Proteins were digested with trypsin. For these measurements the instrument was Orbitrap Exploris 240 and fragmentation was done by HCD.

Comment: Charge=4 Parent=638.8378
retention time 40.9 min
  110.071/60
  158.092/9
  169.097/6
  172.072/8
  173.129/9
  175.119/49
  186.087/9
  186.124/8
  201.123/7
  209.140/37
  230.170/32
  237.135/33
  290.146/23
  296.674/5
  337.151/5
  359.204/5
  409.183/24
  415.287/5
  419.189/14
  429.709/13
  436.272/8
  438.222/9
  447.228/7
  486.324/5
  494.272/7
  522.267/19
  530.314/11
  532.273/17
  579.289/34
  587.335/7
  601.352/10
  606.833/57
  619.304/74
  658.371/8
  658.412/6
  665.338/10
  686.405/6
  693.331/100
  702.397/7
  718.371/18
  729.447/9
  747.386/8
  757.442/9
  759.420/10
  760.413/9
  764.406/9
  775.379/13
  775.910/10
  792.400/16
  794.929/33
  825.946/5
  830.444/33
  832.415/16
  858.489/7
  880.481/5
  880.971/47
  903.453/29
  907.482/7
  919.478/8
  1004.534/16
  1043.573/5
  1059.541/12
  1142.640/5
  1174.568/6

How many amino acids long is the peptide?
Residue count: 23.

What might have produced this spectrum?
{"HVGDLGNVTAGK[+229.1629]DGVANVSIEDR": "99%"}

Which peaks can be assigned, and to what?
y1 +R	175.119
y2 +D	290.146
y3 +E	419.189
y4 +I	532.273
y5 +S	619.304
y6 +V	718.371
y7 +N	832.415
y8 +A	903.453
y10 +GV	1059.541
y11 +D	1174.568
y13²⁺ +GK[+229.1629]	794.929
y14²⁺ +A	830.444
y15²⁺ +T	880.971
b2 +HV	237.135
b4 +GD	409.183
b5 +L	522.267
b6 +G	579.289
b7 +N	693.331
b8 +V	792.400
b9²⁺ +T	447.228
b14²⁺	775.910
y1-NH3	158.092
b8-NH3	775.379
b9-H2O²⁺	438.222
a2	209.140
a5	494.272
a7	665.338
a8	764.406
internal-GN	172.072
internal-VT-CO	173.129
internal-AN	186.087
internal-VT	201.123
internal-GK[+229.1629]	415.287
internal-AGK[+229.1629]	486.324
internal-GK[+229.1629]D	530.314
internal-GK[+229.1629]DG	587.335
internal-AGK[+229.1629]D	601.352
H immonium	110.071
whole tag	230.170

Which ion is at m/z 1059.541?
That's y10 at m/z 1059.541, in other words the last 10 residues (GVANVSIEDR), charge 1+.

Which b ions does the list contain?
b2, b4, b5, b6, b7, b8, b9 and b14.

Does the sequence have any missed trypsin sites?
1, located after K12.